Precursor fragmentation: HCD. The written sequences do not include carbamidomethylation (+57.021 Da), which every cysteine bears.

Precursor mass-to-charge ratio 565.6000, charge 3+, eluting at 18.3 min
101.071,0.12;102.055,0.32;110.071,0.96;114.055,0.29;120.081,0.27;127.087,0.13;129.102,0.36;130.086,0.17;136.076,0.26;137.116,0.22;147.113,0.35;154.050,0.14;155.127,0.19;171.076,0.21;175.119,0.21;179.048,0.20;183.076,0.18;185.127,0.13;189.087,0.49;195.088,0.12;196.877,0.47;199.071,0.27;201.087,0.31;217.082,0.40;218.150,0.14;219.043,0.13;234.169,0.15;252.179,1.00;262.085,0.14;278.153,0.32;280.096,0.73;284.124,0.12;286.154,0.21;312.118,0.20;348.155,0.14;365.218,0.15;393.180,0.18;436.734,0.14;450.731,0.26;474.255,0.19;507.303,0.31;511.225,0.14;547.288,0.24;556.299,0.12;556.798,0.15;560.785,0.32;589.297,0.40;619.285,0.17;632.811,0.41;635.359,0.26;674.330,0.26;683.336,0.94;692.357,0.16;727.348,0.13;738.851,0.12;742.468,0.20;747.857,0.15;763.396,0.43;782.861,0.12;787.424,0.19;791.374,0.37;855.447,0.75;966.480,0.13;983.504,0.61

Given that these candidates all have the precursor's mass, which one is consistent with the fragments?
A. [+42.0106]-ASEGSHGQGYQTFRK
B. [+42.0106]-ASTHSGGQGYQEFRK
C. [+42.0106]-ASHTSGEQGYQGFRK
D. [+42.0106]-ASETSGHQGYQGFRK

D; [+42.0106]-ASETSGHQGYQGFRK.

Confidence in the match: 99%
Peak annotations:
101.071	imm Q
102.055	imm E
110.071	imm H
114.055	b1
120.081	imm F
129.102	y1-H2O
130.086	y1-NH3
136.076	imm Y
147.113	y1
171.076	int TS-H2O
183.076	b2-H2O
189.087	int TS
195.088	int GH
199.071	int SE-H2O
201.087	b2
217.082	int SE
312.118	b3-H2O
507.303	y4
560.785	y9 2+
589.297	y10 2+
632.811	y11 2+
635.359	y5
674.330	y12-H2O 2+
683.336	y12 2+
738.851	y13-H2O 2+
747.857	y13 2+
782.861	y14-NH3 2+
791.374	y14 2+
855.447	y7
966.480	y8-NH3
983.504	y8